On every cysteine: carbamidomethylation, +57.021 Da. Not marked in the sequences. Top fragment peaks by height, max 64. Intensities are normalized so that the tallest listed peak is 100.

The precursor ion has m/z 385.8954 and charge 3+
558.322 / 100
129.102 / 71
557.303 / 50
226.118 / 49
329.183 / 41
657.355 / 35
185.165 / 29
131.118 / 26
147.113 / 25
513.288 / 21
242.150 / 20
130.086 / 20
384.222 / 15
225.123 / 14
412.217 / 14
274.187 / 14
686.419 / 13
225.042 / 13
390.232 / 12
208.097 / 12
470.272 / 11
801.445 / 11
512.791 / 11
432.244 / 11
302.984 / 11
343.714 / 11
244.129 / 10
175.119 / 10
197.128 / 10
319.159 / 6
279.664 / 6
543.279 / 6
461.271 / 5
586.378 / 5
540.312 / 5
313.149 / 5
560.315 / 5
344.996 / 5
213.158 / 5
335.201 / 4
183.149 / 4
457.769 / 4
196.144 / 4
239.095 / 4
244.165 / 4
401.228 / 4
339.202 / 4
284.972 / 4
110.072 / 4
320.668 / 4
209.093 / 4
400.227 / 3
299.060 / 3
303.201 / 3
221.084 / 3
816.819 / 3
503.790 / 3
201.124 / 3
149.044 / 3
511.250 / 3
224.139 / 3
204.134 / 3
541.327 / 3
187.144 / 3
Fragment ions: 129.102 -> y1-18; 130.086 -> y1-17; 147.113 -> y1; 224.139 -> b2-18; 225.123 -> b2-17; 226.118 -> int SGV-18; 242.150 -> b2; 244.129 -> int SGV; 279.664 -> y6^2+; 303.201 -> y3; 313.149 -> int PASG; 335.201 -> y7-17^2+; 339.202 -> b6-18^2+; 343.714 -> y7^2+; 384.222 -> int KPAS; 390.232 -> y4; 401.228 -> y8^2+; 412.217 -> int DKPA; 457.769 -> y9^2+; 461.271 -> y5; 512.791 -> y10-18^2+; 513.288 -> y10-17^2+; 540.312 -> y6-18; 558.322 -> y6; 686.419 -> y7; 801.445 -> y8
Suggested sequence: LQLDKPASGVK
How sure: 99%
PTMs: none
Chemical formula: C51H90N14O16
Explained intensity: 55%
Cleavages seen: 8 of 10

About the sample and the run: Sample: Homo sapiens. Fragmentation technique: HCD.